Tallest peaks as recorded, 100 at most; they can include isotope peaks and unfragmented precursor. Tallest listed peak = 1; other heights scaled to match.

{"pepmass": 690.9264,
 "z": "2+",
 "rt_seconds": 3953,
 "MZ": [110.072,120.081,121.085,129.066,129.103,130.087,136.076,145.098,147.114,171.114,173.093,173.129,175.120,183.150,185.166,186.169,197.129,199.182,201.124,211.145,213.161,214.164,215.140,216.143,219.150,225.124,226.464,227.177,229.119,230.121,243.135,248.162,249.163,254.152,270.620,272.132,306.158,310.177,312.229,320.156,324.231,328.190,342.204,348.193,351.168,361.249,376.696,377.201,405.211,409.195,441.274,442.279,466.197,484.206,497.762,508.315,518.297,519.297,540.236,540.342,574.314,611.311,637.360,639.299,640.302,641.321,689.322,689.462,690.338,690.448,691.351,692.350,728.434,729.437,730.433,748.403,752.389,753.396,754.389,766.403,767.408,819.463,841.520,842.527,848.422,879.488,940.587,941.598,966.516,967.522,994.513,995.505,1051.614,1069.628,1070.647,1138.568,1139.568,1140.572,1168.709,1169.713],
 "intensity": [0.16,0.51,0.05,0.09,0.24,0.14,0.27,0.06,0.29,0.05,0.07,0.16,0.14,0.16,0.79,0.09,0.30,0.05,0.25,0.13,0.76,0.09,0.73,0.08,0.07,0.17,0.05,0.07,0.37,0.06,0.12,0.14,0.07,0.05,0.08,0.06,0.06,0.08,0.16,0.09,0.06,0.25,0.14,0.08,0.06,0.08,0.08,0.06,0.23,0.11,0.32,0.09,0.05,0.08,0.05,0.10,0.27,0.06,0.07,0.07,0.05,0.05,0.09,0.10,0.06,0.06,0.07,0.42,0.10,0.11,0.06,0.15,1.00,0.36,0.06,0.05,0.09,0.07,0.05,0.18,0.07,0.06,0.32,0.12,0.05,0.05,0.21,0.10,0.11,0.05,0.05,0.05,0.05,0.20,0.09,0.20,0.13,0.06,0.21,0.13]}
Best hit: VIVEVLPILGGSGK
ID confidence: 99%
Lower-ranked matches: none in contention
Modified residues: none
Chemical formula: C64H113N15O18
Theoretical neutral mass: 1379.8388 Da
Mass error: -0.4 ppm
Intensity explained: 46%
Bonds covered: 9 of 13
Observed mass: 1379.838 Da
Explained peaks: 147.114: y1 +K, 348.193: y4 +GSG, 405.211: y5 +G, 518.297: y6 +L, 728.434: y8 +PI, 841.520: y9 +L, 940.587: y10 +V, 1069.628: y11 +E, 1168.709: y12 +V, 213.161: b2 +VI, 312.229: b3 +V, 441.274: b4 +E, 540.342: b5 +V, 129.103: y1-H2O, 130.087: y1-NH3, 1051.614: y11-H2O, 185.166: a2, 310.177: VEV-H2O internal, 324.231: LPI internal, 328.190: VEV internal, 342.204: IVE internal, 186.169: a2 M+1, 214.164: b2 M+1, 442.279: b4 M+1, 519.297: y6 M+1, 729.437: y8 M+1, 842.527: y9 M+1, 941.598: y10 M+1, 1169.713: y12 M+1

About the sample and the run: The enzyme used for digestion was trypsin. The fragmentation method was HCD.